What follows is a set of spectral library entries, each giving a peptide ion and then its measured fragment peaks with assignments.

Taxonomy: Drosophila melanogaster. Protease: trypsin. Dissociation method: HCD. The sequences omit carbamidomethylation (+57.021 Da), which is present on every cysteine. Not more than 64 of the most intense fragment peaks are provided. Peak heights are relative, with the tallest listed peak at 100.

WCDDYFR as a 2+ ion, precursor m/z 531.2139
107.087; 4
110.072; 5
112.088; 2 "immonium R-NH3"
117.058; 2
120.082; 10 "immonium F"
129.055; 5
129.103; 19
130.066; 27
130.087; 3
132.081; 26
133.044; 3 "immonium C(cam)"
135.081; 10
136.076; 20 "immonium Y"
142.066; 3
147.066; 3
147.113; 4
156.082; 4
158.093; 5 "y1-NH3"
159.092; 100 "immonium W"
160.076; 5
165.076; 3
170.061; 67
175.120; 28 "y1"
185.165; 2
187.088; 10
190.098; 2
197.130; 3
204.114; 6
209.597; 25
211.087; 4
228.114; 3
239.083; 6
243.060; 2
247.091; 4
302.097; 13
303.395; 7
305.162; 8 "y2-NH3"
319.124; 4 "a2"
322.189; 17 "y2"
330.092; 3
336.100; 6
345.179; 2
347.118; 4 "b2"
354.110; 3
391.093; 4 "internal-CDD"
394.126; 2 "internal-DDY"
421.257; 2
445.119; 4
485.253; 42 "y3"
522.307; 4
560.148; 3
582.269; 3 "y4-H2O"
600.280; 39 "y4"
697.297; 3 "y5-H2O"
698.282; 3 "y5-NH3"
715.308; 64 "y5"
722.423; 4
848.502; 3
857.332; 3 "y6-H2O"
858.314; 11 "y6-NH3"
875.340; 79 "y6"
898.306; 4
930.348; 7
1062.601; 5
Posterior probability: 0.99

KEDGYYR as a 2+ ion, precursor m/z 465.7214
101.108; 8 "a1"
102.056; 4 "immonium E"
102.092; 3
104.054; 3
110.072; 3
112.076; 4
112.088; 2 "immonium R-NH3"
120.081; 7
129.103; 100
130.087; 11
136.062; 8
136.076; 13 "immonium Y"
138.072; 4
143.118; 8
147.113; 11
158.093; 4 "y1-NH3"
159.101; 5
171.114; 6
175.120; 16 "y1"
191.119; 6
195.114; 3
199.108; 2
206.093; 2
210.026; 3
210.080; 4
211.595; 4
211.608; 16
213.124; 9
240.135; 13 "b2-H2O"
241.120; 6 "b2-NH3"
242.151; 3
244.166; 11
246.182; 2
258.146; 6 "b2"
303.404; 6
321.157; 11 "y2-NH3"
338.184; 5 "y2"
346.184; 3
373.173; 4 "b3"
444.283; 4
457.207; 10 "precursor-NH3(2+)"
458.236; 3
461.211; 3
501.247; 3 "y3"
558.269; 53 "y4"
558.319; 3
565.261; 3
590.253; 5
622.286; 4
669.305; 3
672.283; 3
673.297; 67 "y5"
673.355; 8
687.317; 3
704.376; 2
712.358; 3
760.363; 3
784.328; 10 "y6-H2O"
786.385; 3
801.329; 7
802.340; 96 "y6"
804.406; 15
812.325; 9
831.301; 4
Posterior probability: 0.99